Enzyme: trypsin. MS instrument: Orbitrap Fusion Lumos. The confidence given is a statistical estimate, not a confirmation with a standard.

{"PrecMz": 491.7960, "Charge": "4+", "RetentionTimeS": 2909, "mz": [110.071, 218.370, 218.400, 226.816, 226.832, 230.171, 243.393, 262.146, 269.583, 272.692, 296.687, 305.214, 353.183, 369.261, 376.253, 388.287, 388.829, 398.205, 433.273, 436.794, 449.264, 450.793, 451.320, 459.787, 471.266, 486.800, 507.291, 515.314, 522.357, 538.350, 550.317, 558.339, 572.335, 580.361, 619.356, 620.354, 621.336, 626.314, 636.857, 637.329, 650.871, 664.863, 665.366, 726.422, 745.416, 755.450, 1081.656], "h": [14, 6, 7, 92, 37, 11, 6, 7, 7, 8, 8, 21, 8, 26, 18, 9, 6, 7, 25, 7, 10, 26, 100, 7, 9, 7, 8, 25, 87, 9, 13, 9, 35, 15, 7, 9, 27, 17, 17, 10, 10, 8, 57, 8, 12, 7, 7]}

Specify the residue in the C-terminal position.
Residue: lysine (K).

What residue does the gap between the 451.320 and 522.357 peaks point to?
The gap equals 71.037 and corresponds to alanine (A), which has a residue mass of 71.037.

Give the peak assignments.
451.320: y1 +K(tmtpro)
522.357: y2 +A
369.261: b1 2+ +(tmtpro)-K(tmtpro)
450.793: b2 2+ +Y
515.314: b3 2+ +E
572.335: b4 2+ +N
636.857: b5 2+ +E
665.366: b6 2+ +G
305.214: tag ion

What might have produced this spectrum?
(tmtpro)-K(tmtpro)YENEGIAK(tmtpro)
Reliability: 0.99